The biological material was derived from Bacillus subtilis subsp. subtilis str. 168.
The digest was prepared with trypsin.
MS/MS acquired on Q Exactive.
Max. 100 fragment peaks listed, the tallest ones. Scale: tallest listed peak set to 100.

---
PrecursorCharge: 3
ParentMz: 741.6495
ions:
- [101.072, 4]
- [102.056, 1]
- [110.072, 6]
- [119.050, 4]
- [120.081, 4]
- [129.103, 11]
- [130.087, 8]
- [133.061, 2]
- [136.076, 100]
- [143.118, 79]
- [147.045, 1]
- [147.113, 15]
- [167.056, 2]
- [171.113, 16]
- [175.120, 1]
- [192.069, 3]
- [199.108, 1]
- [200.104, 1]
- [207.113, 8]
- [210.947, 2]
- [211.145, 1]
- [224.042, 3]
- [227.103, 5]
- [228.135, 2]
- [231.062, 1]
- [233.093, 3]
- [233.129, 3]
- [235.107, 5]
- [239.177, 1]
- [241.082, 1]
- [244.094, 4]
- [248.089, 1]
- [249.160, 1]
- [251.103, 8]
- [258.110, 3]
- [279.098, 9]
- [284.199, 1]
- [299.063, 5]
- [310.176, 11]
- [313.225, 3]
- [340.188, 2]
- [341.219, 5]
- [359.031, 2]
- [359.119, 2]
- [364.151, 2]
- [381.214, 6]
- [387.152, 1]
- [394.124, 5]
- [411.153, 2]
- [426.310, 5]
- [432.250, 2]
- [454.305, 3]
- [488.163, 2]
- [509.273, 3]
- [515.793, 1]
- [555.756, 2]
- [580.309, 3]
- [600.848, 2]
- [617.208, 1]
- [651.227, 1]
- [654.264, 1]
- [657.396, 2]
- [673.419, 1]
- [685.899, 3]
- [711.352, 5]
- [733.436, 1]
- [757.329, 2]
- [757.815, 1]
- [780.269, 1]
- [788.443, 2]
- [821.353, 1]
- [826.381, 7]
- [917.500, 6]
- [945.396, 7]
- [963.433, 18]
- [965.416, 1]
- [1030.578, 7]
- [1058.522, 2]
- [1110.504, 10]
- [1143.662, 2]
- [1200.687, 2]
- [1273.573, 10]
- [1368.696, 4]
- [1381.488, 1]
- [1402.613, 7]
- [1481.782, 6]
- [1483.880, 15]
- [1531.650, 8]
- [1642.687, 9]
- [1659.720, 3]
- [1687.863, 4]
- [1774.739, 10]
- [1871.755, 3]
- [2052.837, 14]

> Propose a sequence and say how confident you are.
GIYDDQEEYFHDMAQAYK
How sure: almost certain, 99%

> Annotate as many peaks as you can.
136.076 → immonium Y
143.118 → a2
963.433 → y8
171.113 → b2
147.113 → y1
2052.837 → y16
310.176 → y2
129.103 → y1-18
1273.573 → y10
1110.504 → y9
1774.739 → y14
279.098 → internal-YD
1642.687 → y13-17
207.113 → internal-AY-28
130.087 → y1-17
251.103 → internal-YD-28
1531.650 → y12
945.396 → y15^2
826.381 → y7
1402.613 → y11
381.214 → y3
110.072 → immonium H
394.124 → internal-YDD
711.352 → y6
235.107 → internal-AY
244.094 → internal-DQ
101.072 → immonium Q
120.081 → immonium F
1871.755 → y15-18
580.309 → y5
1659.720 → y13
509.273 → y4
258.110 → internal-QE
359.119 → internal-DDQ
488.163 → internal-DDQE
555.756 → y9^2
757.329 → y12-18^2
102.056 → immonium E
821.353 → y13-18^2
757.815 → y12-17^2
200.104 → internal-AQ
231.062 → internal-DD
387.152 → internal-QEE

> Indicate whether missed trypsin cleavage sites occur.
None present.

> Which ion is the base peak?
The ion at m/z 136.076 is immonium Y, corresponding to the immonium ion of tyrosine.

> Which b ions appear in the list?
b2.